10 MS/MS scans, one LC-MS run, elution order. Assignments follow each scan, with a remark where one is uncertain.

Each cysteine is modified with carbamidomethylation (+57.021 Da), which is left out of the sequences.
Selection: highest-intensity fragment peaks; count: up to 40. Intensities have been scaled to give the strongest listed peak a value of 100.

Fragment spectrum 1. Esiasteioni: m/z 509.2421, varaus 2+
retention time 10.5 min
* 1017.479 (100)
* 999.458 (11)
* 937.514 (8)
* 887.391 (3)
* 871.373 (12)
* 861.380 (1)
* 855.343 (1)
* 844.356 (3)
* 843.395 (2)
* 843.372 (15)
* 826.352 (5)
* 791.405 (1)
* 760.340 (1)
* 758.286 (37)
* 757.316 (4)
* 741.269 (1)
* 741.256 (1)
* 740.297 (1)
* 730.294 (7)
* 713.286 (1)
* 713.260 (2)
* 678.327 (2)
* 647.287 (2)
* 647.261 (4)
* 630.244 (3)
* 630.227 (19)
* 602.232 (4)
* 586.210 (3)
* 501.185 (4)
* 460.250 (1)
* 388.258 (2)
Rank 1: RTY[Phospho]EQIK
Chance of being right: 0.98
Modified residues: phosphorylation on Y3; Molecular formula: C41H69N12O16P; Error: +0.4 ppm
Peaks accounted for: 388.258 -> y3 | 760.340 -> y5 | 861.380 -> y6 | 501.185 -> b3 | 630.227 -> b4 | 758.286 -> b5 | 871.373 -> b6 | 843.372 -> y6-H2O | 844.356 -> y6-NH3 | 741.256 -> b5-NH3 | 602.232 -> a4 | 730.294 -> a5 | 460.250 -> precursor-H3PO4²⁺ | 1017.479 -> precursor

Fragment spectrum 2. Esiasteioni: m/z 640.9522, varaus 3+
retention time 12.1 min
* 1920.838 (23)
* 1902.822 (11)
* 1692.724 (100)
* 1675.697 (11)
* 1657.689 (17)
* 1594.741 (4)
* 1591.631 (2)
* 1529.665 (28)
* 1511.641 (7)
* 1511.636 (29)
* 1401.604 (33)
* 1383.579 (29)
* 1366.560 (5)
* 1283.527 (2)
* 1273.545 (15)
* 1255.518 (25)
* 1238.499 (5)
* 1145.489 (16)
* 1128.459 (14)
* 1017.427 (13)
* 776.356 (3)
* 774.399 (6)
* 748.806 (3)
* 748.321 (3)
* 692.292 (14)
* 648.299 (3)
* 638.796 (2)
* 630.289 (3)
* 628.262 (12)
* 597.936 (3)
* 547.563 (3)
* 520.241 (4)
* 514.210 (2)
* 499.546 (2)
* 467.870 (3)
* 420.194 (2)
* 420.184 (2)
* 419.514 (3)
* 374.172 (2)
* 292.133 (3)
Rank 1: unknown

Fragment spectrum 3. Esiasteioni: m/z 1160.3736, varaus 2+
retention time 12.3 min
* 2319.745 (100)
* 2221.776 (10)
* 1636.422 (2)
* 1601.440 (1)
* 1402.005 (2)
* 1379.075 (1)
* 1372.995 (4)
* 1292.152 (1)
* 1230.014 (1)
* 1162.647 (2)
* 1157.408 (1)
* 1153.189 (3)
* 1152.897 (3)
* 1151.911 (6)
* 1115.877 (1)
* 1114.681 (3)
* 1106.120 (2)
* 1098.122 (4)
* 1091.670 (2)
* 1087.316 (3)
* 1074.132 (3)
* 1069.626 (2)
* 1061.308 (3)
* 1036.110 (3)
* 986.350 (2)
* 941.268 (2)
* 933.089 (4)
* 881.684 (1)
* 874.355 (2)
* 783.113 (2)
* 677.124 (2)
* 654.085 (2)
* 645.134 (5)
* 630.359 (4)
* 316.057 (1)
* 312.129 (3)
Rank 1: unidentified

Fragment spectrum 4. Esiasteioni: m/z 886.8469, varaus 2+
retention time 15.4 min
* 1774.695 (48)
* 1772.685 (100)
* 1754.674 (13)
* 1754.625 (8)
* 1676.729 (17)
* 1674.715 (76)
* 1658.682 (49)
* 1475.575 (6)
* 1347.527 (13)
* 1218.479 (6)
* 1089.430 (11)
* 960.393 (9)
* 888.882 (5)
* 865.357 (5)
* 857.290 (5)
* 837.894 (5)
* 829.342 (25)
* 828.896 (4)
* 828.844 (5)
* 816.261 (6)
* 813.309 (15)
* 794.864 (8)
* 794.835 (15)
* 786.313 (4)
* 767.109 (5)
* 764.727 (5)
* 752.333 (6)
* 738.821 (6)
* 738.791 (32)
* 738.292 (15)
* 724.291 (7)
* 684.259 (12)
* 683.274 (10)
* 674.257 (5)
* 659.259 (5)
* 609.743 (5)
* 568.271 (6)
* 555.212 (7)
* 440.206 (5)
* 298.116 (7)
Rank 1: T[Phospho]SNSLTEDS[Phospho]KM[Oxidation]ANAK
Chance of being right: 0.10
Close rivals: TSNS[Phospho]LTEDS[Phospho]KM[Oxidation]ANAK [0.10]; TS[Phospho]NSLTEDS[Phospho]KM[Oxidation]ANAK [0.10]; TSNSLT[Phospho]EDS[Phospho]KM[Oxidation]ANAK [0.05]
Peaks accounted for (best match): 960.393 -> y8 | 1089.430 -> y9 | 684.259 -> b6 | 813.309 -> b7 | 1772.685 -> precursor

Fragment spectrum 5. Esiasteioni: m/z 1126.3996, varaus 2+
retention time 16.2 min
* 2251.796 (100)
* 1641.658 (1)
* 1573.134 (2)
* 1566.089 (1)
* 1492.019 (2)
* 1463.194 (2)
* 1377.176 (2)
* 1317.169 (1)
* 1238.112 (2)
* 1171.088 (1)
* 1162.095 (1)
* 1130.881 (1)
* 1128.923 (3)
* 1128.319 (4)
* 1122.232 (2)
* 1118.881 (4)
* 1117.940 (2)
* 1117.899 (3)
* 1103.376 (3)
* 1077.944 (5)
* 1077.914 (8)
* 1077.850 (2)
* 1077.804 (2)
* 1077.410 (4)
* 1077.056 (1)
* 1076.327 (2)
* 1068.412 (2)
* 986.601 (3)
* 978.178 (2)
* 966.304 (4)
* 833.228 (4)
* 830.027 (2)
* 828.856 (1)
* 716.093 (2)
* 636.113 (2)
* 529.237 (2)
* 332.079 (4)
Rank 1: no reliable match

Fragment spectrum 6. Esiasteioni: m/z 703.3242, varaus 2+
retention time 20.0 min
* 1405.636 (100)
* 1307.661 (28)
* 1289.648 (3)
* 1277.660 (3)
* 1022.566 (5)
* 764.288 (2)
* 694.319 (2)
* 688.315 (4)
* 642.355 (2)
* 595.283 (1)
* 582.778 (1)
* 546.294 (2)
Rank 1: none found

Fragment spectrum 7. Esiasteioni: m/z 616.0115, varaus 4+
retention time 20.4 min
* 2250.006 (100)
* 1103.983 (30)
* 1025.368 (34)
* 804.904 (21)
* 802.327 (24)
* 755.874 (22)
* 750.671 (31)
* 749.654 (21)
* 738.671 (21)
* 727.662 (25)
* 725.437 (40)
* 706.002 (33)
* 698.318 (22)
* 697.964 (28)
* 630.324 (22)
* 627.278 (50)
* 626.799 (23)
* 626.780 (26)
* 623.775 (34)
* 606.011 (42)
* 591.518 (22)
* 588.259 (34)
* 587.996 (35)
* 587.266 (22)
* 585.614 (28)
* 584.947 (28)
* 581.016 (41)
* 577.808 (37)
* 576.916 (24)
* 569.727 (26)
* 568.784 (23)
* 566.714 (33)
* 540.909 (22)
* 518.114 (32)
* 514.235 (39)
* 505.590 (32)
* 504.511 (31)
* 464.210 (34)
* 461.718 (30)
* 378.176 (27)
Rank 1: not identified

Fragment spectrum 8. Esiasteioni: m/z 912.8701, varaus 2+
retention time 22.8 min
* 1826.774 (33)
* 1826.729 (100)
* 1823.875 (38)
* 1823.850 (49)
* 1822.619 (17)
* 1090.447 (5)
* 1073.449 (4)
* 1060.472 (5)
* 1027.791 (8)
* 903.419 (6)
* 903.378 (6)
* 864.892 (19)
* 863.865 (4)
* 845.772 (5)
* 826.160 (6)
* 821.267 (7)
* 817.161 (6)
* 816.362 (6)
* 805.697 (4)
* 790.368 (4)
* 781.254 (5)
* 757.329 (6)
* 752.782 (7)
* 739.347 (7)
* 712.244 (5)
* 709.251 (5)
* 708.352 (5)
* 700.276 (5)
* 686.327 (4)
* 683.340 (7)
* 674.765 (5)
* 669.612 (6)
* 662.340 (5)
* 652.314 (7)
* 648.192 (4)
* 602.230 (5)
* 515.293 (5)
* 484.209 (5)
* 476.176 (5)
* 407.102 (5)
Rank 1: no confident match

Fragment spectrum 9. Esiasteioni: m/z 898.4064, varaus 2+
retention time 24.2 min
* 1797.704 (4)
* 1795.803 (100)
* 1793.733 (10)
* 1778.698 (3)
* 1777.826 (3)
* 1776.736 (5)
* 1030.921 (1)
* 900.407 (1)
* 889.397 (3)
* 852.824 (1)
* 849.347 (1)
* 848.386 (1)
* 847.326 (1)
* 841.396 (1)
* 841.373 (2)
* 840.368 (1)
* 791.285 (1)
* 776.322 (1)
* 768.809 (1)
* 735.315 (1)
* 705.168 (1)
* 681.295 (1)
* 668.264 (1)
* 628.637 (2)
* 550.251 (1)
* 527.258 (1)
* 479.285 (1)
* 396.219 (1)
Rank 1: no peptide assigned

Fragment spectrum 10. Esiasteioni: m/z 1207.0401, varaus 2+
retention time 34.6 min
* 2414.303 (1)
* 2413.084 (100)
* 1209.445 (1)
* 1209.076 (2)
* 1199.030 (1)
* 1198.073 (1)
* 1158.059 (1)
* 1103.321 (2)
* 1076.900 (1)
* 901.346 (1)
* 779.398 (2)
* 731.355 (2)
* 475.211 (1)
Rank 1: unidentified

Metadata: Sample: Homo sapiens. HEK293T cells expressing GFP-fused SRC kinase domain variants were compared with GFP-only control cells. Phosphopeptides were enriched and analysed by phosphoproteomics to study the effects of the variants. Experimental condition: strain: HEK293T; material: cell lysate; extract: TiO2 phosphopeptide enrichment. Digested with trypsin.